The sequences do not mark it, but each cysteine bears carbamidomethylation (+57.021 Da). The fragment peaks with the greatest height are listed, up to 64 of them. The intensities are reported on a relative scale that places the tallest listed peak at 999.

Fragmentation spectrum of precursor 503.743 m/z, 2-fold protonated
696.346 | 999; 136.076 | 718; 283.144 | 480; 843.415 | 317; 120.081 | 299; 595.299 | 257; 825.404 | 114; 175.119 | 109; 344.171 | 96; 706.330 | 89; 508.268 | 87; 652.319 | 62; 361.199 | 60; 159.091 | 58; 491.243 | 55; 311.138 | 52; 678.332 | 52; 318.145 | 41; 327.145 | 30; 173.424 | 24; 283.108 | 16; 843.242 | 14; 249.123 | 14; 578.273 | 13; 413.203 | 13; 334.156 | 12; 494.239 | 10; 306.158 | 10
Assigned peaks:
175.119,y1 +R
361.199,y2 +W
508.268,y3 +F
595.299,y4 +S
696.346,y5 +T
843.415,y6 +F
311.138,b2 +YF
344.171,y2-NH3
491.243,y3-NH3
578.273,y4-NH3
678.332,y5-H2O
825.404,y6-H2O
413.203,y6-H2O++
283.144,a2
249.123,internal FT
306.158,internal FW-CO
334.156,internal FW
120.081,F immonium
136.076,Y immonium
159.091,W immonium
Top hit: YFTSFWR
Probability correct: 99%
Mods: none | Matched intensity: 93% | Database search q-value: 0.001 | Protein: Sestrin-2 (SESN2, P58004) | Residues: 89-95 | Protein's organism: Homo sapiens | Cleavage: one end was not made by the enzyme

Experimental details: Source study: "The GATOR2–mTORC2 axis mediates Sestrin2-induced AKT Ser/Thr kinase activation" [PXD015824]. The origin of the sample is Homo sapiens. Digested with trypsin. The fragmentation method was HCD, and the measurements were made on Orbitrap Fusion.